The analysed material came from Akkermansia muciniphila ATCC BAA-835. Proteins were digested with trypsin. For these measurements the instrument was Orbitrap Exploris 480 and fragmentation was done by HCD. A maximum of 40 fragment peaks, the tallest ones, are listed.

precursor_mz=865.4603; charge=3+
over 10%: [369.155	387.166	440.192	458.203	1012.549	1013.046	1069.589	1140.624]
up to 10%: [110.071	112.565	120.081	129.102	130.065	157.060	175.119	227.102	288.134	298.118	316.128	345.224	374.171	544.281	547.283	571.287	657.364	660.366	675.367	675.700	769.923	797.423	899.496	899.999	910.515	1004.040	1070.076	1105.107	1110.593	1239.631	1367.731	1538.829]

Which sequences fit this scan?
1. EWAAIPEFLGLKEAELHISDAVR	secure, 99%

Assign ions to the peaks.
110.071 is H immonium | 120.081 is F immonium | 175.119 is y1 | 227.102 is int. PE | 288.134 is a2 | 298.118 is b2-H2O | 316.128 is b2 | 345.224 is y3 | 369.155 is b3-H2O | 374.171 is int. PEF | 387.166 is b3 | 440.192 is b4-H2O | 458.203 is b4 | 547.283 is y5 | 571.287 is b5 | 657.364 is int. PEFLGL | 660.366 is y6 | 675.367 is y12-H2O 2+ | 797.423 is y7 | 899.496 is y16 2+ | 899.999 is y16 2+ isotope | 910.515 is y8 | 1012.549 is y18 2+ | 1110.593 is y10 | 1239.631 is y11 | 1367.731 is y12

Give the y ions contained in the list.
y1, y3, y5, y6, y7, y8, y10, y11, y12, y16 and y18.